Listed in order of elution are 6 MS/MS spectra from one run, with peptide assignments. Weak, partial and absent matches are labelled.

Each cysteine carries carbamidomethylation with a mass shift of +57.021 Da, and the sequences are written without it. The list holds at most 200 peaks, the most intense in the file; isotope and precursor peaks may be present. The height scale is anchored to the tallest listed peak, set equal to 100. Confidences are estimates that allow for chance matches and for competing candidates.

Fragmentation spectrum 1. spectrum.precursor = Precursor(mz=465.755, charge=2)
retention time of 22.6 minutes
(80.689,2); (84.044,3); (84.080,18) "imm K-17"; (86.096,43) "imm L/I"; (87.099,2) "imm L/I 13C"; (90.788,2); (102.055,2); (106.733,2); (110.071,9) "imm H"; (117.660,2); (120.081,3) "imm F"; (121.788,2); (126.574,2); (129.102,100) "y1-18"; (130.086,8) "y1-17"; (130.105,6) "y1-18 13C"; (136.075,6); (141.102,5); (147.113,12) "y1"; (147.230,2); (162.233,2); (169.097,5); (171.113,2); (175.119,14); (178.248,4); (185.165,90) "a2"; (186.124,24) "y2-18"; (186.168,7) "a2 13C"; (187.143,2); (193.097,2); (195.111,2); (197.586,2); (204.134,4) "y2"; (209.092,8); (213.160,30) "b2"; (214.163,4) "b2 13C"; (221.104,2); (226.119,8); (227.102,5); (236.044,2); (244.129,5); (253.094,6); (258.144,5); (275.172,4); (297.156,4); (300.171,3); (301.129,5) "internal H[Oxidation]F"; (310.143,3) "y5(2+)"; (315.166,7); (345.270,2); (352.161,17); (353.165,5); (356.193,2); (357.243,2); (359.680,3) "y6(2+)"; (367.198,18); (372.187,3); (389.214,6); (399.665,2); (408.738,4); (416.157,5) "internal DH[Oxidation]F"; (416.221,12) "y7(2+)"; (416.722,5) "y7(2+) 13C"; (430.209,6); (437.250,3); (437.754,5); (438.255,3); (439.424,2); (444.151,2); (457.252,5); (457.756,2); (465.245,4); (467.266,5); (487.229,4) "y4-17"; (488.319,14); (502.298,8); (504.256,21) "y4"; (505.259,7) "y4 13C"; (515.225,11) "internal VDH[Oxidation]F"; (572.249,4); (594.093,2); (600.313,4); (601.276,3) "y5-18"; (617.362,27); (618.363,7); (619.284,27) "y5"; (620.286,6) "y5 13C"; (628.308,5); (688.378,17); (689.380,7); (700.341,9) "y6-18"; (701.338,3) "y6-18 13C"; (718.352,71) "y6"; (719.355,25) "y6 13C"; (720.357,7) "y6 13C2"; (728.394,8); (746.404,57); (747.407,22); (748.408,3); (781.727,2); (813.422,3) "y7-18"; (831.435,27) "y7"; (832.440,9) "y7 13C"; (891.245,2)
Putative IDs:
  VLVDH[Oxidation]FGK [very low]

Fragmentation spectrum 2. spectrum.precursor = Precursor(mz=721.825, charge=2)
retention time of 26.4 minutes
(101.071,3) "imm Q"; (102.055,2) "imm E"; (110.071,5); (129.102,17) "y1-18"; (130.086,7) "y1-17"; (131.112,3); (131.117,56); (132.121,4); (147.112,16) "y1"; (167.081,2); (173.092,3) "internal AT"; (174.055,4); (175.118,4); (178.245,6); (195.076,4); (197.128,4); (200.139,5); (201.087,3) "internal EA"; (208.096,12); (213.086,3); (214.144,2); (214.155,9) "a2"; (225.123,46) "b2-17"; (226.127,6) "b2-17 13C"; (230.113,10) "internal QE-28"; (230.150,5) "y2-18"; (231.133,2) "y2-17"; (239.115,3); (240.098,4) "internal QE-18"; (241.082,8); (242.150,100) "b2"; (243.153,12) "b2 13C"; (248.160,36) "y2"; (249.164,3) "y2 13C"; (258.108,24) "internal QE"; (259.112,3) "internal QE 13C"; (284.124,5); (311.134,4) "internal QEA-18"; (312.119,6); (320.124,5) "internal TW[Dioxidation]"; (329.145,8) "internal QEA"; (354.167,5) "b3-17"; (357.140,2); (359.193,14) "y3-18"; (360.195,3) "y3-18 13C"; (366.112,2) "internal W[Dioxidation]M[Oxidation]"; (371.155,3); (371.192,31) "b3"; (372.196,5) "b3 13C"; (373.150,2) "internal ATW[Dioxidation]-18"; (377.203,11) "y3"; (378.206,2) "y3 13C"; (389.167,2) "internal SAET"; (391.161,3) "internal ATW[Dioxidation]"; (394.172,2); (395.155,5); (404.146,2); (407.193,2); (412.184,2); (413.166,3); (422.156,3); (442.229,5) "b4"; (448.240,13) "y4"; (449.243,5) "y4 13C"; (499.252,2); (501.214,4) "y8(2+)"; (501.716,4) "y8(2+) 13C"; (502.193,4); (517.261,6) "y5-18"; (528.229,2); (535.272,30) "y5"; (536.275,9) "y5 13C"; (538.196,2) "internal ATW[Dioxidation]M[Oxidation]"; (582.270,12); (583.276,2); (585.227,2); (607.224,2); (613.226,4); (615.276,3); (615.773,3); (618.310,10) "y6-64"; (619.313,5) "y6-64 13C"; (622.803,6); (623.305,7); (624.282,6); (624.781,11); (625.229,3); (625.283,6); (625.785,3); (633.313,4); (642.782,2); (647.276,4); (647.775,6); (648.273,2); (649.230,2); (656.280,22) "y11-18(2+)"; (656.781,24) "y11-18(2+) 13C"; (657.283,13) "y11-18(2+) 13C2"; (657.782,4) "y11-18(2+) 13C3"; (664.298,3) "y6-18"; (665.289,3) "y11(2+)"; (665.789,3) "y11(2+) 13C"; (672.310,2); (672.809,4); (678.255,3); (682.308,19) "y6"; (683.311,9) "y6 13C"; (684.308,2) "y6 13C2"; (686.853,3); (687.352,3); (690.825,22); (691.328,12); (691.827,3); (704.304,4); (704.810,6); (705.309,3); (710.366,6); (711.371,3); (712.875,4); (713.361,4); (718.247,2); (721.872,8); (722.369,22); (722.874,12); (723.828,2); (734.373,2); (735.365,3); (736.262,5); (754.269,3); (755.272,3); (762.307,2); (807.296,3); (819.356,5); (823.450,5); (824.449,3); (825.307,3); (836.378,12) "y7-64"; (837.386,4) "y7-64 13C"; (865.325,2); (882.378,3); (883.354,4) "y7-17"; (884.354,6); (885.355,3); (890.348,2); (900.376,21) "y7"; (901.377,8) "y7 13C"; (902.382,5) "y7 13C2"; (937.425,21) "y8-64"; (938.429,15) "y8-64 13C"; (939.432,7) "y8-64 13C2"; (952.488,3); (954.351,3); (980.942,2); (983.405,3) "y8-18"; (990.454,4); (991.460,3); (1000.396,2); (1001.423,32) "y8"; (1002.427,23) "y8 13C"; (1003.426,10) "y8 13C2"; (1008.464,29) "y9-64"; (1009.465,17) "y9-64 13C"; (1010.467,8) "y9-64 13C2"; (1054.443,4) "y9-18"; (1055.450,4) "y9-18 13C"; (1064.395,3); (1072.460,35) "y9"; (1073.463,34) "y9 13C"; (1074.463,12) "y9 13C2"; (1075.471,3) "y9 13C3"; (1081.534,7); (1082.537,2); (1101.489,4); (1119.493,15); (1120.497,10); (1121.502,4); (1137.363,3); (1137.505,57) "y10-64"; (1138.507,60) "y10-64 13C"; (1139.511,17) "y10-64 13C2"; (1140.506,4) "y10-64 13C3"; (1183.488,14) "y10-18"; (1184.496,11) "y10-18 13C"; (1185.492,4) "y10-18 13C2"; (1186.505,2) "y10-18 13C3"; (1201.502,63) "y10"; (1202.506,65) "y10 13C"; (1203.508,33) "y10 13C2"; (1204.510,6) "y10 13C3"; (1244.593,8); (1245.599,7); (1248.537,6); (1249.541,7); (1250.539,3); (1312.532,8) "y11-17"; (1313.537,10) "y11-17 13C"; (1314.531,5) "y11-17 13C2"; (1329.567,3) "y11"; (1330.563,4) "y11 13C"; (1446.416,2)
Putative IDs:
  IQEATW[Dioxidation]M[Oxidation]SAETK [fairly high]

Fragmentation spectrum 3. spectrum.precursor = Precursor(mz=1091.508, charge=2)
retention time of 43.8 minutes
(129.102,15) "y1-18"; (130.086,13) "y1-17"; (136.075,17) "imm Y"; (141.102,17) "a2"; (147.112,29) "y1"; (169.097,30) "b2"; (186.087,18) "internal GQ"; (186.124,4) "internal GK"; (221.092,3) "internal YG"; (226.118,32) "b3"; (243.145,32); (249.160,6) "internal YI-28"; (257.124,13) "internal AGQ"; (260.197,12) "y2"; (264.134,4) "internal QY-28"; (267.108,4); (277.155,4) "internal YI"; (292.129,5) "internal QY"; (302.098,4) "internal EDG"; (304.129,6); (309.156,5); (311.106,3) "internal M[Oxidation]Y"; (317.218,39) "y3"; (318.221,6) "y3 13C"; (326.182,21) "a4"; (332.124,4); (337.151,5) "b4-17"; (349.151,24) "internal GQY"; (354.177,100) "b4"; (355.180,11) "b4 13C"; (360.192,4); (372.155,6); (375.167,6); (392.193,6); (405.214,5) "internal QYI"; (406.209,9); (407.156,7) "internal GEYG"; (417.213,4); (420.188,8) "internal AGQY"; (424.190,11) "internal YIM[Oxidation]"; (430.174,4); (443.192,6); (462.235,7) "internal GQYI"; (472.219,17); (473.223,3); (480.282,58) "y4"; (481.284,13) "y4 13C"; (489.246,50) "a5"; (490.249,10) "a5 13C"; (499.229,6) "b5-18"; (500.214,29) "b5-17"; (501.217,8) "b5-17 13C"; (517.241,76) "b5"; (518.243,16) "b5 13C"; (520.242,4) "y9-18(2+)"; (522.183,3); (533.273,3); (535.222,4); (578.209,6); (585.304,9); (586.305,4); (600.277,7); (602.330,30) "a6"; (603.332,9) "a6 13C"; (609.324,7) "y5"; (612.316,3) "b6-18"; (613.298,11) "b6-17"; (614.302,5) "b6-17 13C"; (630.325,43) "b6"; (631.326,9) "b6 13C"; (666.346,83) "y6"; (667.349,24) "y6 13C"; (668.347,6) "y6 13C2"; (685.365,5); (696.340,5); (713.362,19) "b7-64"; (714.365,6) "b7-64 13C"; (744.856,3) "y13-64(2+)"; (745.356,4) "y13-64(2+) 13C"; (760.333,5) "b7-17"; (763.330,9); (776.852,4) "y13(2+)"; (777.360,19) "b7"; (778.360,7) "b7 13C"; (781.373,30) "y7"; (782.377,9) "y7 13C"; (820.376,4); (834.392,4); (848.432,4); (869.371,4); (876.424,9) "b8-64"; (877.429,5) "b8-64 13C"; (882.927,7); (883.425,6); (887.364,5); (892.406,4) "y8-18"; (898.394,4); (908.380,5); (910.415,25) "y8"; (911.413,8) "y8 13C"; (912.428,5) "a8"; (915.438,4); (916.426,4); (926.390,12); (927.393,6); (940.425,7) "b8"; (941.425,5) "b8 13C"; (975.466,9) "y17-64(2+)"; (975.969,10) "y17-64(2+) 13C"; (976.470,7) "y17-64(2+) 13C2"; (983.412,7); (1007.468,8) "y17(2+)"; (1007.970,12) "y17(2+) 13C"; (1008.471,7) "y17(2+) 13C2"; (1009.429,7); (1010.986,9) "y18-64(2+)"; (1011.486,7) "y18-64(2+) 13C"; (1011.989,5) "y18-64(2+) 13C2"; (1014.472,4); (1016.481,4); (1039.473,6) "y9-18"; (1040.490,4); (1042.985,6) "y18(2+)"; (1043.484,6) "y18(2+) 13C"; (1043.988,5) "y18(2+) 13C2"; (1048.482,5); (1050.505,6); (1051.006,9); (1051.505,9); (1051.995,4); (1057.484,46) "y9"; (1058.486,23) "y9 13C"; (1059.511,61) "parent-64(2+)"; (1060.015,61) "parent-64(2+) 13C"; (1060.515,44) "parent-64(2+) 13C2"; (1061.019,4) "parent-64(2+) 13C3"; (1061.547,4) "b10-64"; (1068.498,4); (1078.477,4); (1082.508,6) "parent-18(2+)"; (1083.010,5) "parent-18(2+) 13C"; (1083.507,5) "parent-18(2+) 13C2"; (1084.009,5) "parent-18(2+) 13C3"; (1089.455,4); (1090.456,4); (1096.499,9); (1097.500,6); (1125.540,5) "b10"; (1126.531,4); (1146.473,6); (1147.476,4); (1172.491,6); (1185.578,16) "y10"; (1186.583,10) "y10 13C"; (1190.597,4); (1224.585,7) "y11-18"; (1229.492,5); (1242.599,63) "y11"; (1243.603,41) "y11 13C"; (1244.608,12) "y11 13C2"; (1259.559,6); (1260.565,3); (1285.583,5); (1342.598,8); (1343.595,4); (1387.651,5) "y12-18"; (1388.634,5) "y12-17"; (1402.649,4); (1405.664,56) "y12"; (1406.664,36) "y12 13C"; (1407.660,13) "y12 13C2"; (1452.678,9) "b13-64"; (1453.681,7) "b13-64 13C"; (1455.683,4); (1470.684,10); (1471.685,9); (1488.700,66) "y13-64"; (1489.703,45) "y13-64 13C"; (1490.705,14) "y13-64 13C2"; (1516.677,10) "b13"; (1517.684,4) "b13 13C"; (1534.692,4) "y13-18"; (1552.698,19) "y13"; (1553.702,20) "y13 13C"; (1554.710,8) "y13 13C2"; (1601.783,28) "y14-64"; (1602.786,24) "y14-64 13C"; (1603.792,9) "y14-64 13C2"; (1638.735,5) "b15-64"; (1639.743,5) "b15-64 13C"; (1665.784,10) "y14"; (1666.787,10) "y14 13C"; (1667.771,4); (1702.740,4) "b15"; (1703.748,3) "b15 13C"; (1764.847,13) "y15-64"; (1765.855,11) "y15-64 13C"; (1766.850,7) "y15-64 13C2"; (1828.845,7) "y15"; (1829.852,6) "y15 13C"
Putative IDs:
  PAGQYIM[Oxidation]YGKFEDGEYGIK [high]

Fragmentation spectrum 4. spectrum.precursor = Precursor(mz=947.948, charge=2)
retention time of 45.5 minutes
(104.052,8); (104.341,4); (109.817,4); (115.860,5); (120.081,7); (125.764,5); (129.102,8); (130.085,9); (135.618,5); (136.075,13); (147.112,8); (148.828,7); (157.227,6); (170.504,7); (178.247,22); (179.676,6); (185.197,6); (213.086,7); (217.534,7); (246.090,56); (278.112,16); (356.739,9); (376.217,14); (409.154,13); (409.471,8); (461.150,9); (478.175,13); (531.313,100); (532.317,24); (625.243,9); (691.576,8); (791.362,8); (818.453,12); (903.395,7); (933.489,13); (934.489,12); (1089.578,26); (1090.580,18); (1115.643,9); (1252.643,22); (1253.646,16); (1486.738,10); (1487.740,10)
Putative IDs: no reliable match

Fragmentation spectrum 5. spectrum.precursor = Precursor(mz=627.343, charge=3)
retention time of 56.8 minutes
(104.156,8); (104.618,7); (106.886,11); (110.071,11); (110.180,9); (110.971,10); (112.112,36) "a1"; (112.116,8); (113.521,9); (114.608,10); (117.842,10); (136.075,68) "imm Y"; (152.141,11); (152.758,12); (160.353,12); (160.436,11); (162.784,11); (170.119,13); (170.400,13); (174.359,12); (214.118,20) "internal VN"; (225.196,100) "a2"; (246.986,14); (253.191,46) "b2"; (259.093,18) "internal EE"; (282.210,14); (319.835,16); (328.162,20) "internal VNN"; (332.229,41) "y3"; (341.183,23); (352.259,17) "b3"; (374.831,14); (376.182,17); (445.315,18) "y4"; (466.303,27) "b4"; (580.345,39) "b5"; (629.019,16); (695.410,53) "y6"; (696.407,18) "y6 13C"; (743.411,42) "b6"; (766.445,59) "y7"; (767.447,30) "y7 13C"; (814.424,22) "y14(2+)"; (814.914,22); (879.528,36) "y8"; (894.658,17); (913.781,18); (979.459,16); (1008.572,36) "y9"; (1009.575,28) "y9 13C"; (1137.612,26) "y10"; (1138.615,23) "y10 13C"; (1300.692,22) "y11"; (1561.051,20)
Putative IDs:
  [Delta:H(2)C(2)]-LIVNNYEELASYLGKK [fairly high]

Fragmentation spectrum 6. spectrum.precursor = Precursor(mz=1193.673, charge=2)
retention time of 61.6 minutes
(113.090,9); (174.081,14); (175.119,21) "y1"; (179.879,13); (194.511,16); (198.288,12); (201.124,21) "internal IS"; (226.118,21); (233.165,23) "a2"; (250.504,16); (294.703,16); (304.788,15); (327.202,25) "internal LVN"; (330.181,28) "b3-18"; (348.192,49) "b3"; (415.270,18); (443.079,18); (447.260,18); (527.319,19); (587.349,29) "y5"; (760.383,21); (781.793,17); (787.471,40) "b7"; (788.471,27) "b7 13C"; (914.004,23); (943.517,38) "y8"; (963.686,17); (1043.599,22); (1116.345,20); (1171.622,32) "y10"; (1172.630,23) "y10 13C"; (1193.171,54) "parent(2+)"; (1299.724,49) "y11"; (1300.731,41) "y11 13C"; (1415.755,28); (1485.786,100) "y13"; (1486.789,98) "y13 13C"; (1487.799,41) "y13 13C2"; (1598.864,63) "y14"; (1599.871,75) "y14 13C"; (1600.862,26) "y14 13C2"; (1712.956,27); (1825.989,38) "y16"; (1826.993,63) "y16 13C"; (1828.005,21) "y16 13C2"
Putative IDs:
  FISLVNLIADKEVVQELLADR as its M+1 isotope [fairly high]

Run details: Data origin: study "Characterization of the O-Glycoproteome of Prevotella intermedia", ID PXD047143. Sample source (organism): Prevotella intermedia ATCC 25611 = DSM 20706. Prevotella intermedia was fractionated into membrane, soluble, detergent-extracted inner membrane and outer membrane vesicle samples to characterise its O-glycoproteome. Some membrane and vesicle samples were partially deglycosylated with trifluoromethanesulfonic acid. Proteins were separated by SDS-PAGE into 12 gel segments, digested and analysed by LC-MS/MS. The sample: strain: ATCC 25611. The protein sample was treated with trypsin for digestion. Instrument used: Orbitrap Fusion Lumos.